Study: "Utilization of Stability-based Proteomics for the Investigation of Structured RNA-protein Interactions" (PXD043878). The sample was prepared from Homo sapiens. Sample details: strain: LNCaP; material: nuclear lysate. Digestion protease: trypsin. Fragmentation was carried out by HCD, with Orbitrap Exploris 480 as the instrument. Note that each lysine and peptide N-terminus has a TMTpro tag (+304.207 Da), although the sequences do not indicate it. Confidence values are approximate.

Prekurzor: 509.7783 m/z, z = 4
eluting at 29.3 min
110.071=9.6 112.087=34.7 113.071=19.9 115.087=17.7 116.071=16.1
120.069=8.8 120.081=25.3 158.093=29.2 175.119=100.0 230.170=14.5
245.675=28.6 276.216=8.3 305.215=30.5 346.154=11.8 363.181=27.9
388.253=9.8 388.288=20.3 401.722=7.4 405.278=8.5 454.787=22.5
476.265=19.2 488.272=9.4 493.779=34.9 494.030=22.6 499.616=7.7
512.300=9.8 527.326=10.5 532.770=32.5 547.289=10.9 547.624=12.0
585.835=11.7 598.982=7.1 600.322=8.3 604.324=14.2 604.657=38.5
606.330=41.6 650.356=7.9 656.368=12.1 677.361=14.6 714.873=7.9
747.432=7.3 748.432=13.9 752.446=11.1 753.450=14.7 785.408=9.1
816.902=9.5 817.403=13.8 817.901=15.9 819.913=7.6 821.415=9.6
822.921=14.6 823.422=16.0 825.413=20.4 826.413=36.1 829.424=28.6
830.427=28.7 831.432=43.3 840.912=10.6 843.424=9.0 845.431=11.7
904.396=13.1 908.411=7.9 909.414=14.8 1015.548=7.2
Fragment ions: [(175.12, "y1 +R"), (363.18, "y3 +GM"), (476.27, "y4 +I"), (454.79, "y5^2+ +K"), (512.30, "y6^2+ +D"), (585.84, "y7^2+ +F"), (650.36, "y8^2+ +E"), (714.87, "y9^2+ +E"), (158.09, "y1-17"), (346.15, "y3-17"), (493.78, "precursor-64^4+"), (112.09, "imm. R-17"), (120.08, "imm. F"), (305.22, "cleaved tag"), (494.03, "precursor-64^4+ isotope")]
Peptide call: M(+15.99)REEFDKIGMR (0.99)
Modified residues: oxidation on M1 | Precursor mass error: +0.0 ppm | Cleavages seen: 8 of 10 | Protein: Cleavage and polyadenylation specificity factor subunit 5 (NUDT21, O43809) | Organism: Homo sapiens | Order not fixed by the main ion series: M1-R2, G9-M10